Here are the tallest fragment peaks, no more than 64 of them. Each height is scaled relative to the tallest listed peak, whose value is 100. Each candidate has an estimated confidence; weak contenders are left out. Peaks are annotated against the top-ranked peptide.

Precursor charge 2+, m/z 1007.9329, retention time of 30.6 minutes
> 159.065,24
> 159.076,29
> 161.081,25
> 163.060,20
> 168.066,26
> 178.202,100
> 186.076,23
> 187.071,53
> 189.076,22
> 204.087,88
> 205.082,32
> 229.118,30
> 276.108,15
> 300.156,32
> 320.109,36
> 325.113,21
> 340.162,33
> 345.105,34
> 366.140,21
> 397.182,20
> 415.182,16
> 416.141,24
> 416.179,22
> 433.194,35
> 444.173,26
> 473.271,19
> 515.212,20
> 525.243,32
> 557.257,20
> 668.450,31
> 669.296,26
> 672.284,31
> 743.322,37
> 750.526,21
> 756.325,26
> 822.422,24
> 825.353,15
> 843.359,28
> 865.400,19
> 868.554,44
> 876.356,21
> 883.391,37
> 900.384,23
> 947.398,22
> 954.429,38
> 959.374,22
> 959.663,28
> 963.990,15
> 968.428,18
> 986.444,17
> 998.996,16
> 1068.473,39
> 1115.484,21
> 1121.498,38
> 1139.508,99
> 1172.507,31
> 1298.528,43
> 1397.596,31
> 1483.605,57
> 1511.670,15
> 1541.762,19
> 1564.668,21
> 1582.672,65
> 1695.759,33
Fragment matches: 187.071 -> y2-H2O+, 205.082 -> y2+, 229.118 -> internal-ID, 300.156 -> internal-IDA, 320.109 -> y3+, 340.162 -> b5+, 345.105 -> internal-GGDD, 397.182 -> b6+, 415.182 -> y4-H2O+, 433.194 -> y4+, 525.243 -> b7+, 669.296 -> b9+, 756.325 -> b10+, 825.353 -> b11-H2O+, 843.359 -> b11+, 876.356 -> y9+, 900.384 -> b12+, 947.398 -> y10+, 1068.473 -> b14+, 1115.484 -> y12+, 1121.498 -> b15-H2O+, 1139.508 -> b15+, 1172.507 -> y13+, 1483.605 -> b19+, 1564.668 -> b20-H2O+, 1582.672 -> b20+, 1695.759 -> b21+
Best match: GGAPGGQGSSSGPAAGGDDVIDAD (0.99)
Precursor error: +0.0 ppm
Species: Physcomitrium patens
Precursor neutral mass: 2013.851 Da
Stretches of unproven order: G1-G5, G8-S9, P13-A14, G16-D19, A23-D24

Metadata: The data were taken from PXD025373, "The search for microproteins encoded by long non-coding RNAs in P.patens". In terms of species, the sample is from Physcomitrium patens. Experimental condition: material: gametophore; extract: endogenous peptides. These are peptides measured without any protease digest. Mass spectrometer Q Exactive HF, fragmentation HCD.